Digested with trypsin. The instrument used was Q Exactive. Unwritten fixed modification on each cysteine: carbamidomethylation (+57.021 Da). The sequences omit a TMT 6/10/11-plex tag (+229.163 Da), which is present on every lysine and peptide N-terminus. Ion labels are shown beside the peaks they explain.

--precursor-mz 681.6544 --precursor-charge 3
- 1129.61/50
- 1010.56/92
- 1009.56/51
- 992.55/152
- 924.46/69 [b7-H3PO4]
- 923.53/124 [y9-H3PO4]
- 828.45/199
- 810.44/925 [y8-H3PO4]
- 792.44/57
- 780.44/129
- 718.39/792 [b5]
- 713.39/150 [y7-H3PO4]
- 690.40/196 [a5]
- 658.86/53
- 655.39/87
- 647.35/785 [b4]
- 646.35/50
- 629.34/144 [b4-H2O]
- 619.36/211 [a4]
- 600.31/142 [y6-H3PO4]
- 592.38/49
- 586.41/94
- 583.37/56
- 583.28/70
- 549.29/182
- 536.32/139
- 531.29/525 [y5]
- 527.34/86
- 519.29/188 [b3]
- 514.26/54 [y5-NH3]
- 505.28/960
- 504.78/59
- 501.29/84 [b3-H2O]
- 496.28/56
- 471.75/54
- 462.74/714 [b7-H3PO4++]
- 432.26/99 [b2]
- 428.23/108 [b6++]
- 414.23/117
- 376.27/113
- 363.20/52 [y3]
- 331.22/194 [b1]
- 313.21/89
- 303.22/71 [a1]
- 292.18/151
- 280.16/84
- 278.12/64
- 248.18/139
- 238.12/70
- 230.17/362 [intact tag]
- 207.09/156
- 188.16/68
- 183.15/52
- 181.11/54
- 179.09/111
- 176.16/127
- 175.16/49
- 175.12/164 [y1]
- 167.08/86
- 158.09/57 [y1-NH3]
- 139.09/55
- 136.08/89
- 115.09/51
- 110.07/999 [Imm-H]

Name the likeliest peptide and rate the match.
TTSQAHS[+79.9663]LPLS[+79.9663]PASTR
Confidence: 0.99

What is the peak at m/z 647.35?
m/z 647.35 represents b4, namely the first 4 residues (TTSQ), charge 1+.

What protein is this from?
Nuclear factor NF-kappa-B p105 subunit (NFKB1, P19838), residues 897 to 912.